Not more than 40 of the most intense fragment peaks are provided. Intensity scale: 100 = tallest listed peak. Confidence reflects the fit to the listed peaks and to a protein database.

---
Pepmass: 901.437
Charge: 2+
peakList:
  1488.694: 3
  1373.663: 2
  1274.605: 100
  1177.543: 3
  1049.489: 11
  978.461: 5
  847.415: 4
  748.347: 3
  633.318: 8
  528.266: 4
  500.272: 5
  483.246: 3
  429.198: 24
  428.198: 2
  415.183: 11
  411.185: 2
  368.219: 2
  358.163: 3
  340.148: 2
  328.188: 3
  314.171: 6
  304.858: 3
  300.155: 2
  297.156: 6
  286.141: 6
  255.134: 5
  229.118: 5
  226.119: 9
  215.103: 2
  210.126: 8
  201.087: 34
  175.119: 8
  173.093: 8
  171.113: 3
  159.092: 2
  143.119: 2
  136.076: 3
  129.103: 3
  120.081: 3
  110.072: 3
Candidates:
1. AEIDVPQAMVDTELDR 99%
Mods: none
Monoisotopic mass: 1800.8564 Da
Matched intensity: 82%
Bonds covered: 11 of 15
Organism: Bacillus subtilis
Measured neutral mass: 1800.859 Da
Termini: one end was not made by the enzyme
Residues whose order the peaks leave open: A1-E2, T12-D15
Fragment ions: 1274.605 [y11], 201.087 [b2], 429.198 [b4], 1049.489 [y9], 226.119 [internal PQ], 173.093 [a2], 175.119 [y1], 633.318 [y5], 314.171 [b3], 297.156 [internal PQA], 229.118 [internal ID], 500.272 [a5], 978.461 [y8], 847.415 [y7], 528.266 [b5], 748.347 [y6], 1177.543 [y10], 328.188 [internal IDV], 1488.694 [y13], 358.163 [internal EID], 1373.663 [y12], 340.148 [internal EID-H2O], 215.103 [internal DV], 428.198 [internal PQAM], 411.185 [b4-H2O]

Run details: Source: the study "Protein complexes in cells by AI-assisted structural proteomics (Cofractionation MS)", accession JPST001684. The sample analysed here came from Bacillus subtilis subsp. subtilis str. 168. The sample: strain: 168. Protein digestion was performed with trypsin. Data were collected on Q Exactive.